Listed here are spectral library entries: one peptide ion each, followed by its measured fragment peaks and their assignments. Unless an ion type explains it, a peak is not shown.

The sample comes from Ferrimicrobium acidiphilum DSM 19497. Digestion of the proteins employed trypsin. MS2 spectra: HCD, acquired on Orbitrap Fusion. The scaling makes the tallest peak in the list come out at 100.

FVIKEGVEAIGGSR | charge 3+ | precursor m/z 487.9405
(219.149, 37) a2
(242.186, 3) int IK
(245.142, 6) y5^2
(247.144, 20) b2
(319.172, 5) y3
(359.168, 5) y4-17
(376.194, 100) y4
(543.277, 3) y11-17^2
(551.798, 15) y11^2
(560.317, 23) y6
(608.341, 29) y12^2
(617.364, 3) b5
(674.380, 5) b6
(689.360, 12) y7
(773.454, 8) b7
(845.446, 10) y9
(902.500, 12) b8
(955.515, 6) b9-18
(973.534, 21) b9
P(correct): 99%

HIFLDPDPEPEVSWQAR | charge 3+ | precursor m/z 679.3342
(199.107, 15) int PE-28
(213.086, 6) int DP
(223.154, 9) a2
(227.102, 36) int PE
(251.149, 9) b2
(326.170, 5) int LDP
(398.215, 6) b3
(486.748, 70) y8^2
(511.301, 6) b4
(560.295, 8) y4
(590.787, 4) y10-18^2
(591.291, 5) y10-18^2 13C
(599.795, 8) y10^2
(626.330, 41) b5
(647.326, 26) y5
(746.394, 28) y6
(838.409, 66) b7
(875.435, 16) y7
(972.488, 100) y8
(1036.512, 4) a9
(1064.502, 40) b9
(1198.583, 7) y10
P(correct): 99%

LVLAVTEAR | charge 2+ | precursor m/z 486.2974
(157.133, 4) int LA-28
(175.119, 2) y1
(185.128, 6) int LA
(185.165, 49) a2
(213.160, 37) b2
(246.156, 6) y2
(284.197, 4) int VLA
(288.161, 2) y5^2
(326.243, 8) b3
(369.286, 2) a4
(375.199, 3) y3
(380.222, 3) y7^2
(383.265, 1) int VLAV
(397.281, 5) b4
(476.246, 20) y4
(575.315, 33) y5
(646.351, 48) y6
(759.435, 100) y7
(858.503, 6) y8
P(correct): 99%

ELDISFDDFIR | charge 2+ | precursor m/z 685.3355
(175.117, 4) y1
(201.122, 9) int IS
(215.138, 21) a2
(225.122, 10) b2-18
(229.119, 3) int LD
(243.132, 4) b2
(340.149, 20) b3-18
(358.160, 11) b3
(435.271, 9) y3
(540.266, 3) b5-18
(550.296, 12) y4
(665.325, 13) y5
(812.394, 30) y6
(881.421, 4) y7-18
(899.425, 100) y7
(1012.510, 22) y8
(1127.537, 40) y9
P(correct): 99%